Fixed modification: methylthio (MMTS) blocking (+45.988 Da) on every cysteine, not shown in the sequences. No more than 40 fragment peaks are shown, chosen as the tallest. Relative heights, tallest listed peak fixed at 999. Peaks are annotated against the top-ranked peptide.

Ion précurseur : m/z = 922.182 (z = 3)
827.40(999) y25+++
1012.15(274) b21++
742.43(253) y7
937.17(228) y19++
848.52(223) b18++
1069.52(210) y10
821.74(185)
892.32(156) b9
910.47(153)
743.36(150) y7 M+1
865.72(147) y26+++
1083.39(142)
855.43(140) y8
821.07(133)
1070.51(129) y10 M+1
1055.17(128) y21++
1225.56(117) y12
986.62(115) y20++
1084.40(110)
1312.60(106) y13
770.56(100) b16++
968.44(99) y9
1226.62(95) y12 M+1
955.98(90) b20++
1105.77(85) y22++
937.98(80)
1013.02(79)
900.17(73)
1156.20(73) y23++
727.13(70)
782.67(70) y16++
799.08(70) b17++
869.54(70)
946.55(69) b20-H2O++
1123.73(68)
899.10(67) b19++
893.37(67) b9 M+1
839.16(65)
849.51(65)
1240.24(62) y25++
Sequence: GLDPATTHVPVIGGHSGVTIIPVISQAK, firm
Elemental formula: C124H206N34O37; Share of listed intensity explained: 77%; Backbone bonds with an ion: 15 of 27; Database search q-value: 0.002; From protein: Malate dehydrogenase (BEMITA_LOCUS7551, A0A7S5HG64); Location: 190-217; Taxon: Bemisia tabaci; Neutral mass: 2763.524 Da; Residues whose order the peaks leave open: G1-L2, P4-A5, P10-I12, G13-H15, P22-K28

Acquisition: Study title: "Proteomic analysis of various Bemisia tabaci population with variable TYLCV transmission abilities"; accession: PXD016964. Species of origin: Bemisia tabaci. Recorded for this sample: material: whole adult insects; medium: cotton seedlings. Digestion protease: trypsin. Tandem mass spectra were obtained on LTQ Orbitrap Velos. Expect fragment mass errors of up to 0.5 m/z.